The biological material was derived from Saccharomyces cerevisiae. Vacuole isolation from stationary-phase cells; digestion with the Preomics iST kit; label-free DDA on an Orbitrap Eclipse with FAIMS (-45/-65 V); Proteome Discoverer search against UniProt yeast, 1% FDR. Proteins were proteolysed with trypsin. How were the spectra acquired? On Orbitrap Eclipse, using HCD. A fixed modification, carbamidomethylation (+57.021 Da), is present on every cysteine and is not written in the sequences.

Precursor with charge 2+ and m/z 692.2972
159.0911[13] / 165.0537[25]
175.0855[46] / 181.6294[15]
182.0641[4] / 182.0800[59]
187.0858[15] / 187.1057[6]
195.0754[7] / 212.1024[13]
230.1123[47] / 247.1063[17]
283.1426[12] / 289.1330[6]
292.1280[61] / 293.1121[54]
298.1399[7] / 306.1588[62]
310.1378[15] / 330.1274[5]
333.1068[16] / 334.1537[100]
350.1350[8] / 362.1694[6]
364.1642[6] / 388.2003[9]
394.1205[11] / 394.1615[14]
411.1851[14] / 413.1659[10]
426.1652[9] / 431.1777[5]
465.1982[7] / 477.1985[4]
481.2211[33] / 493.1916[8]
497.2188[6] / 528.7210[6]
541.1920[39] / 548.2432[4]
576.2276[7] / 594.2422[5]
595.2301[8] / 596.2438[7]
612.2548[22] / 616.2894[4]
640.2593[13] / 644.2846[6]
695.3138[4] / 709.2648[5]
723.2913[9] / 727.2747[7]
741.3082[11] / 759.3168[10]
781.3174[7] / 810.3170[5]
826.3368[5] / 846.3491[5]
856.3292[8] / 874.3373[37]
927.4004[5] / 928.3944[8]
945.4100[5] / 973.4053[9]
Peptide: FWFYDDVTQY
Probability: 0.99
Next best: none found
Modified residues: none | Formula: C69H82N12O19 | Precursor mass error: -1.5 ppm | Explained intensity: 64% | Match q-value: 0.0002 | Protein: ATP-dependent bile acid permease (YBT1, P32386) | Organism: Saccharomyces cerevisiae | Stretches of unproven order: F1-W2
Matched peaks:
b2 334.15
a2 306.16
y2-H2O 292.13
y1 182.08
y2-NH3 293.11
int TQ 230.11
int FYDD 541.19
b6 874.34
b3 481.22
y2 310.14
y3-NH3 394.16
y3 411.19
imm(W) 159.09
int TQ-H2O 212.10
int YDD 394.12
b5 759.32
b7 973.41
int FYD 426.17
b6-H2O 856.33
int YDDV 493.19
b4 644.28
int WFY 497.22
int DDVT 431.18
a7 945.41
int DDV 330.13
a4 616.29